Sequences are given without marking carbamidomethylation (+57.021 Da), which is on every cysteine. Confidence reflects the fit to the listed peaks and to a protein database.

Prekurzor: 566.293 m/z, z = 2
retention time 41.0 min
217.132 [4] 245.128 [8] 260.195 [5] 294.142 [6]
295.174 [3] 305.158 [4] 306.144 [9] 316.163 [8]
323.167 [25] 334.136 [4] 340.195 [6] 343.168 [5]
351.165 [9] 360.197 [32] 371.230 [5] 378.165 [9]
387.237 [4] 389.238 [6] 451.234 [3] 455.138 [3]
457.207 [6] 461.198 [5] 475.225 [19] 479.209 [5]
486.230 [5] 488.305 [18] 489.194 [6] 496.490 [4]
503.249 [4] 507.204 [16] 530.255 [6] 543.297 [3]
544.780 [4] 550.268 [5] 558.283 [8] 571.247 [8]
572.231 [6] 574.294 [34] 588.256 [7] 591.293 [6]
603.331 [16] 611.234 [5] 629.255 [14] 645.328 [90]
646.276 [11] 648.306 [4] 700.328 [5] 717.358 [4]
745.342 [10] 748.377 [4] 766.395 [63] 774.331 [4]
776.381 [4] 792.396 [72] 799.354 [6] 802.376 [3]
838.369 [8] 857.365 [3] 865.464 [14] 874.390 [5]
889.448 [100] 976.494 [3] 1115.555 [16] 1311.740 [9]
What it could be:
* LEPFAVDGQR, 0.99
Mods: none | Share of listed intensity explained: 52% | Observed mass: 1130.571 Da
Peak annotations:
217.132 [4][internal-PF-28] 245.128 [8][internal-PF] 260.195 [5][n/a] 294.142 [6][n/a]
295.174 [3][n/a] 305.158 [4][n/a] 306.144 [9][n/a] 316.163 [8][internal-PFA]
323.167 [25][y6^2+] 334.136 [4][n/a] 340.195 [6][n/a] 343.168 [5][y3-17]
351.165 [9][n/a] 360.197 [32][y3] 371.230 [5][n/a] 378.165 [9][n/a]
387.237 [4][n/a] 389.238 [6][n/a] 451.234 [3][n/a] 455.138 [3][n/a]
457.207 [6][y4-18] 461.198 [5][n/a] 475.225 [19][y4] 479.209 [5][n/a]
486.230 [5][n/a] 488.305 [18][n/a] 489.194 [6][n/a] 496.490 [4][n/a]
503.249 [4][n/a] 507.204 [16][n/a] 530.255 [6][internal-PFAVD] 543.297 [3][n/a]
544.780 [4][n/a] 550.268 [5][n/a] 558.283 [8][b5] 571.247 [8][n/a]
572.231 [6][n/a] 574.294 [34][y5] 588.256 [7][n/a] 591.293 [6][n/a]
603.331 [16][n/a] 611.234 [5][n/a] 629.255 [14][n/a] 645.328 [90][y6]
646.276 [11][n/a] 648.306 [4][n/a] 700.328 [5][n/a] 717.358 [4][n/a]
745.342 [10][n/a] 748.377 [4][n/a] 766.395 [63][n/a] 774.331 [4][n/a]
776.381 [4][n/a] 792.396 [72][y7] 799.354 [6][n/a] 802.376 [3][n/a]
838.369 [8][n/a] 857.365 [3][n/a] 865.464 [14][n/a] 874.390 [5][n/a]
889.448 [100][y8] 976.494 [3][n/a] 1115.555 [16][n/a] 1311.740 [9][n/a]

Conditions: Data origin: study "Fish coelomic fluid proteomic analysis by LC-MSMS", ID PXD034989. Digestion of the proteins employed trypsin. MS/MS acquired on timsTOF Pro.